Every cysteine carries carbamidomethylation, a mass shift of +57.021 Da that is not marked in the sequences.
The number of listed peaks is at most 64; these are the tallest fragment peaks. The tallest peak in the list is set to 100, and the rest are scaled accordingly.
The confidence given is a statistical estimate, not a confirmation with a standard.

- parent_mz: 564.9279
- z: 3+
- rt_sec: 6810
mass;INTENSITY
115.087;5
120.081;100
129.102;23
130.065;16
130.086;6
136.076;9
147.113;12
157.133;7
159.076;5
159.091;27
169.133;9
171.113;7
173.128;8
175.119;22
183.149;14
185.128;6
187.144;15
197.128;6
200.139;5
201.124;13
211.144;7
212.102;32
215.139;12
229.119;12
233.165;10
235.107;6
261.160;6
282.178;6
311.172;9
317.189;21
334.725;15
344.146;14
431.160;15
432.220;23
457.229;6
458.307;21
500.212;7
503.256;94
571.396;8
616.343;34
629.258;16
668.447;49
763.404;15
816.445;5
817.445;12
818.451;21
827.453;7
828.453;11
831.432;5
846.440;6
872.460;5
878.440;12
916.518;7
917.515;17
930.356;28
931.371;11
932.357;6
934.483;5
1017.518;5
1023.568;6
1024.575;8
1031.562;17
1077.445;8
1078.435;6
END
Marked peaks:
y1 +R: 175.12
y3 +AA: 317.19
y4 +D: 432.22
y5 +A: 503.26
y6 +I: 616.34
y7 +F: 763.40
y8 +D: 878.44
b4: 431.16
b6 +PT: 629.26
b8 +WD: 930.36
b9 +F: 1077.45
internal IA-CO: 157.13
internal IA: 185.13
internal FI-CO: 233.17
internal FI: 261.16
internal PTWD: 500.21
imm. F: 120.08
imm. W: 159.09
Peptide: M[+15.9949]PDAPTWDFIADAAR
Confidence: firm
Lower-ranked matches: -
Elemental formula: C75H109N19O24S
Explained intensity: 47%
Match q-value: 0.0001
Neutral mass: 1691.762 Da
Order not fixed by the main ion series: M1-A4, P5-T6
Likely interfering peptide: LDDILKEPVPLALVR, charge 3, m/z 564.34; its peaks: b2 229.12, b3 344.15, b4 457.23, y4 458.31, y5 571.40, y6 668.45, b7 827.45, b9 1023.57

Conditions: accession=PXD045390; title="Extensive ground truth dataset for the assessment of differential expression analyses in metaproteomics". The proteins underwent trypsin digestion. MS2 spectra: HCD, acquired on Orbitrap Exploris 480.